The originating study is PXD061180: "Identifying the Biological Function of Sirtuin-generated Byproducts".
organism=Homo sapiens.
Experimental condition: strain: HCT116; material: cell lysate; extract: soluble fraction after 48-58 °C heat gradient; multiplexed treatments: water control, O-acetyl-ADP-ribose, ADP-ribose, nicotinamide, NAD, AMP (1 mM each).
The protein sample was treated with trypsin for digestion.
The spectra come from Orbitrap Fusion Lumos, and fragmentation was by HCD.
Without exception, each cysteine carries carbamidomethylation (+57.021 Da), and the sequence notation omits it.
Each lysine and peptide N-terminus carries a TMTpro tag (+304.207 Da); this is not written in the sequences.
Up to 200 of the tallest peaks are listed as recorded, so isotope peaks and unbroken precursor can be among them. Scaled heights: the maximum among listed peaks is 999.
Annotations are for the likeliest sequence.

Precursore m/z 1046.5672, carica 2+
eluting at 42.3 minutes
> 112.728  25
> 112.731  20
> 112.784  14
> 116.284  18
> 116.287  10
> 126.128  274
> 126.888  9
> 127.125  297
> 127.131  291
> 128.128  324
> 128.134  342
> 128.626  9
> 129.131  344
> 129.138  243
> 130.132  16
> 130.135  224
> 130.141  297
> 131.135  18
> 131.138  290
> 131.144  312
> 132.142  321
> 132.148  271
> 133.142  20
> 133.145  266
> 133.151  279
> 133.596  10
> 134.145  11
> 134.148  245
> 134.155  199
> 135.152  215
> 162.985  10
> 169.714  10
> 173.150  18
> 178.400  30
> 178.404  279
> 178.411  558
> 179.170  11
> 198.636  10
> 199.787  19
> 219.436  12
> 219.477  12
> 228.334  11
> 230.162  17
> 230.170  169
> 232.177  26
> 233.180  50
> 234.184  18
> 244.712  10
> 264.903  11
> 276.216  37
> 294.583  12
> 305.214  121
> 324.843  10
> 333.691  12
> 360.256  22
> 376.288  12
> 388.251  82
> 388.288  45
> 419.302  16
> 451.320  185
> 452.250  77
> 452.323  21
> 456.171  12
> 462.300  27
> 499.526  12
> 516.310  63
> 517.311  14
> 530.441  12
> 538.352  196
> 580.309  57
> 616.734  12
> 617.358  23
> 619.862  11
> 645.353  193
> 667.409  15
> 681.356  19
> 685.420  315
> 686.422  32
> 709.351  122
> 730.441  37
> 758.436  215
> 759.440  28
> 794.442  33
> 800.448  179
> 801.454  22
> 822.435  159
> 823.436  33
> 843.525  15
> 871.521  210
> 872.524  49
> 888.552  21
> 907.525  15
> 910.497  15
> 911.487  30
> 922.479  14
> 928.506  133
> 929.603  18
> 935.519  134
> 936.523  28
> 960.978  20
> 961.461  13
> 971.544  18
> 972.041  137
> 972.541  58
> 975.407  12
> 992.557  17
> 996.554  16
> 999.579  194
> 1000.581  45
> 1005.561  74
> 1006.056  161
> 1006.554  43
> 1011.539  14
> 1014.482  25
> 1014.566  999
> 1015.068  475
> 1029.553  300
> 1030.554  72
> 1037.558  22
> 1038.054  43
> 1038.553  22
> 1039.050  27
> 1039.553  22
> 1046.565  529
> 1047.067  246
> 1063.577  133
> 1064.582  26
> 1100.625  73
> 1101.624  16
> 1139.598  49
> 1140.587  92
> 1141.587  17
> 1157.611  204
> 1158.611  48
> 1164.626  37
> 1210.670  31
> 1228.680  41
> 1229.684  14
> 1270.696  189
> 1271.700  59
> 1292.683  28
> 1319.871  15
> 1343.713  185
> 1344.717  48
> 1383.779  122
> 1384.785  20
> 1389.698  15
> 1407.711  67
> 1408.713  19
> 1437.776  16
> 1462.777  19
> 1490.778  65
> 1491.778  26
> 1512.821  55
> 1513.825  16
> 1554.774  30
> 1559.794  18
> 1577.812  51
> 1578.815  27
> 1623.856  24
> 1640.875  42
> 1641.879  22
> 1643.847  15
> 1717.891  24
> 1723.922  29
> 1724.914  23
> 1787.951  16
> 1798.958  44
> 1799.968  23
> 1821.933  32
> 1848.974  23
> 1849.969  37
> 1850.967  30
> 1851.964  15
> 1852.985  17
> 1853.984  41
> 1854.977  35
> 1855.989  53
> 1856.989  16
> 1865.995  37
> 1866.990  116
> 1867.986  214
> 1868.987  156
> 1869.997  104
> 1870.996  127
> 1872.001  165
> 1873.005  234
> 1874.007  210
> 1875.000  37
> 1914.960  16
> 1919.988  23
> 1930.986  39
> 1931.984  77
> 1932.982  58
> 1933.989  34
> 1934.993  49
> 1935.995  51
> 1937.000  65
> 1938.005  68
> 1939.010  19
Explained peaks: parent-CH4SO++ = 1014.566; parent++ = 1046.565; parent-CH4SO++ isotope = 1015.068; reporter = 129.131; reporter = 128.134; reporter = 128.128; reporter = 132.142; y_3 = 685.420; reporter = 131.144; y_6 = 1029.553; reporter = 127.125; reporter = 130.141; reporter = 127.131; reporter = 131.138; reporter = 133.151; reporter = 126.128; reporter = 132.148; reporter = 133.145; parent++ isotope = 1047.067; reporter = 134.148; reporter = 129.138; reporter = 130.135; reporter = 135.152; b_4-CH4SO = 758.436; b_5-CH4SO = 871.521; y_7 = 1157.611; reporter = 134.155; y_2 = 538.352; b_6-CH4SO = 999.579; b_3-CH4SO = 645.353; y_8 = 1270.696; b_9-CH4SO = 1343.713; y_1 = 451.320; y_4 = 800.448; b_4 = 822.435; b_5 = 935.519; b_6 = 1063.577; y_5 = 928.506; b_3 = 709.351; y_9 = 1383.779; tag ion = 305.214; y_7-NH3 = 1140.587; b_1 = 452.250; b_7-CH4SO = 1100.625; y_6 isotope = 1030.554; b_9 = 1407.711; b_10-CH4SO = 1490.778; b_2-CH4SO = 516.310; y_8 isotope = 1271.700; b_2 = 580.309; y_10 = 1512.821; b_11-CH4SO = 1577.812; b_5-CH4SO isotope = 872.524; y_7-H2O = 1139.598; b_9-CH4SO isotope = 1344.717; y_7 isotope = 1158.611; b_6-CH4SO isotope = 1000.581; parent-NH3++ = 1038.054; y_11 = 1640.875; b_8-CH4SO = 1228.680; b_7 = 1164.626; a_4 = 794.442; b_4 isotope = 823.436; y_3 isotope = 686.422; y_5-NH3 = 911.487; b_10 = 1554.774; b_8 = 1292.683; b_5 isotope = 936.523; b_4-CH4SO isotope = 759.440; parent-NH3++ 2nd isotope = 1039.050; b_11-CH4SO isotope = 1578.815; b_10-CH4SO isotope = 1491.778; b_6 isotope = 1064.582; y_11-NH3 = 1623.856; parent-NH3++ 3rd isotope = 1039.553; y_11 isotope = 1641.879; y_4 isotope = 801.454; parent-NH3++ isotope = 1038.553; parent-H2O++ = 1037.558; y_1 isotope = 452.323; reporter = 133.142; y_9 isotope = 1384.785; a_3 = 681.356; b_9 isotope = 1408.713; reporter = 131.135; y_7-NH3 isotope = 1141.587; b_7-CH4SO isotope = 1101.624; reporter = 130.132; y_10 isotope = 1513.825; a_5 = 907.525; b_9-H2O = 1389.698; y_5-H2O = 910.497; y_3-H2O = 667.409; y_6-H2O = 1011.539; b_2-CH4SO isotope = 517.311; b_8-CH4SO isotope = 1229.684; reporter = 134.145
Putative IDs:
  M[Oxidation]QELLQTQDFSK - 99%
Error: +1.5 ppm
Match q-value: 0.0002
From protein: EH domain-containing protein 1 (EHD1, Q9H4M9)
Position in protein: 359-370